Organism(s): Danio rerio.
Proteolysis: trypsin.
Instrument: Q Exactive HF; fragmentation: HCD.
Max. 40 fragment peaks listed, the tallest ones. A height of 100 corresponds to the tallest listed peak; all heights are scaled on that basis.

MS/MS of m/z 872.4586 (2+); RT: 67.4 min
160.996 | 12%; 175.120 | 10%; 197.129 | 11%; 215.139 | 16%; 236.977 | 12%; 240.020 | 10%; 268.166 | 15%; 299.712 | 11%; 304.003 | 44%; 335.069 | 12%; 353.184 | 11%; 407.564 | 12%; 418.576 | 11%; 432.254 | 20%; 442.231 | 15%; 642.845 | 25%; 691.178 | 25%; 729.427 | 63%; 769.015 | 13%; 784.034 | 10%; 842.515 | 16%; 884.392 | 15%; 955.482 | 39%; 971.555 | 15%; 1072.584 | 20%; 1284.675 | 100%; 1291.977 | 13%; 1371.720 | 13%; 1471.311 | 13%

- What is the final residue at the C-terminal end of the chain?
  Arginine (R).

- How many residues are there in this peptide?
  Residue count: 17.

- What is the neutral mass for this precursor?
  1742.903 Da, the result of (m/z minus 1.00728) times 2.

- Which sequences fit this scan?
  ITASSPDTELPTVSGLR
Confidence: 99%

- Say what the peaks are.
  y12 1284.675
y7 729.427
y12++ 642.845
y4 432.254
y10 1072.584
b2 215.139
y8 842.515
b9-H2O 884.392
b5-H2O 442.231
y9 971.555
b3-H2O 268.166
y13 1371.720
b2-H2O 197.129
y1 175.120

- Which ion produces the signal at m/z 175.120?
  What appears at m/z 175.120 is y1, namely the last residue (R), charge 1+.

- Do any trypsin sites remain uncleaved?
  Missed cleavages: none.

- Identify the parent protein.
  Pyrroline-5-carboxylate reductase (pycr1b, F1RDD0), residues 30 to 46.